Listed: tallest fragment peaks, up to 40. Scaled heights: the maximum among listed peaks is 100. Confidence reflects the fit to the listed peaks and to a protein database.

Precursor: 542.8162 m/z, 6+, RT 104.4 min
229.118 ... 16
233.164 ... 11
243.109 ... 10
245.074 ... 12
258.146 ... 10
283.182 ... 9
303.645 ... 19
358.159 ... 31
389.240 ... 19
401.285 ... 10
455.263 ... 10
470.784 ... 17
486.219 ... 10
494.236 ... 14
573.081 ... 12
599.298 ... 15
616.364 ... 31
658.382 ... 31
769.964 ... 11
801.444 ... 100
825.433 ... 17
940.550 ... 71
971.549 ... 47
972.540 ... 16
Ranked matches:
1) VGNALPLANIPVGTFIHNIELKPGKGAELIR, toss-up
Neutral mass: 3250.854 Da
Assigned peaks:
229.118 ... 16 ?
233.164 ... 11 ?
243.109 ... 10 int(GNA)
245.074 ... 12 ?
258.146 ... 10 int(VGT)
283.182 ... 9 ?
303.645 ... 19 ?
358.159 ... 31 ?
389.240 ... 19 ?
401.285 ... 10 y(3)
455.263 ... 10 b(5)
470.784 ... 17 y(9)^2
486.219 ... 10 ?
494.236 ... 14 int(HNIE)
573.081 ... 12 ?
599.298 ... 15 ?
616.364 ... 31 ?
658.382 ... 31 y(6)
769.964 ... 11 ?
801.444 ... 100 ?
825.433 ... 17 ?
940.550 ... 71 y(9)
971.549 ... 47 b(19)^2
972.540 ... 16 ?

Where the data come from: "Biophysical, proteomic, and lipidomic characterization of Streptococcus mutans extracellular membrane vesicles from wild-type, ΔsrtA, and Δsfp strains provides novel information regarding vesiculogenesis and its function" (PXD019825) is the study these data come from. Sample organism: Streptococcus mutans serotype C. Sample details: material: cytoplasmic membrane; medium: Terleckyj defined medium; genotype: srtA deletion. The protease here was trypsin. Mass spectrometer: Q Exactive HF.